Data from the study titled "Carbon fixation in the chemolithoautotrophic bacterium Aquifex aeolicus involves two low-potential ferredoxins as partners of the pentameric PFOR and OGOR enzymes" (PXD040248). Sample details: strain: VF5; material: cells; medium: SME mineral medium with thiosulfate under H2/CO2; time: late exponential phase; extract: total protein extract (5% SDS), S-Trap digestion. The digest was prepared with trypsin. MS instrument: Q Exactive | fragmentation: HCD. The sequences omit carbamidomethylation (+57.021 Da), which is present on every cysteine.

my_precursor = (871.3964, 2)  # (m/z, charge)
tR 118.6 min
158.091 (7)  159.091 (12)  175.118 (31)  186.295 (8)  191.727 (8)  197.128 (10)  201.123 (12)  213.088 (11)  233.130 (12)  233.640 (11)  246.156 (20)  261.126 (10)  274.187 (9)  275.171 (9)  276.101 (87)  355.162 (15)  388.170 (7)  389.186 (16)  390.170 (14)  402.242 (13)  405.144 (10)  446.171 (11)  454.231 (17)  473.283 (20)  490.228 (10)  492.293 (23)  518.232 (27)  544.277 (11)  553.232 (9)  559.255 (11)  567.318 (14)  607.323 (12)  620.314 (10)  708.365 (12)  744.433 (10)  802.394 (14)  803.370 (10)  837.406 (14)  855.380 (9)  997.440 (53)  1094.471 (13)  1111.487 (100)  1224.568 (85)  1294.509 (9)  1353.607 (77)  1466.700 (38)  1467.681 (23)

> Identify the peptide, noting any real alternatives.
GAM(+15.99)IELNCETDFVAR
ID confidence: very high, 99%
Could also be: n/a

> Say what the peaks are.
{"y1-NH3": 158.09, "y1": 175.12, "int M(+15.99)I-CO": 233.13, "y2": 246.16, "int M(+15.99)I": 261.13, "b3": 276.10, "b4": 389.19, "int M(+15.99)IE": 390.17, "b5-CH4SO": 454.23, "y8-H2O^2+": 490.23, "y4": 492.29, "b5": 518.23, "y5": 607.32, "y6": 708.37, "y7": 837.41, "y8": 997.44, "y9-NH3": 1094.47, "y9": 1111.49, "y10": 1224.57, "y11": 1353.61, "y12": 1466.70}

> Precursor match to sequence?
Against the calculated m/z of 871.3978, the error is -1.6 ppm.

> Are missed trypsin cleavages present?
No missed sites.